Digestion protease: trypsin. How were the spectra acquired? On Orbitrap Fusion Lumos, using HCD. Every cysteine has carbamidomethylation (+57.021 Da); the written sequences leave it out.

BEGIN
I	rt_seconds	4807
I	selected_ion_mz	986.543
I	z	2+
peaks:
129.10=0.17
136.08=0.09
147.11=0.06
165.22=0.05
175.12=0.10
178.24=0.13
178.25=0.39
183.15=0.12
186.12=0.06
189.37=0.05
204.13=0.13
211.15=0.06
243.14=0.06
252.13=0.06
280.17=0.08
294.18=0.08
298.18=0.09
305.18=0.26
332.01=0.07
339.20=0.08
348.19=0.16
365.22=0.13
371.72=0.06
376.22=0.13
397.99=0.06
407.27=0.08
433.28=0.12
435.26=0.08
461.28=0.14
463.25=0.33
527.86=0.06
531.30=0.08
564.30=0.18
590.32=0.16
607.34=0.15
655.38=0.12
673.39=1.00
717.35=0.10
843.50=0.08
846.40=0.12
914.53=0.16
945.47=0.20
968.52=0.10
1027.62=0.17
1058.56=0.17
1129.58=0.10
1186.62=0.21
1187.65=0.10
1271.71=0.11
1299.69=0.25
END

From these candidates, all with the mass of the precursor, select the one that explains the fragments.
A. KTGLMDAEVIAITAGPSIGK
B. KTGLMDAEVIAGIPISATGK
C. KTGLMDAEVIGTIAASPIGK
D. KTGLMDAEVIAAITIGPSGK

Option B, KTGLMDAEVIAGIPISATGK.

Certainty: 0.99
Fragment annotation: 129.10 y1-H2O; 147.11 y1; 183.15 int(IP-CO); 186.12 y2-H2O; 204.13 y2; 211.15 int(IP); 298.18 int(PIS); 305.18 y3; 339.20 int(AGIP); 376.22 y4; 463.25 y5; 531.30 b5; 655.38 y7-H2O; 673.39 y7; 717.35 b7; 843.50 y9; 846.40 b8; 914.53 y10; 945.47 b9; 1027.62 y11; 1058.56 b10; 1129.58 b11; 1186.62 b12; 1271.71 a13; 1299.69 b13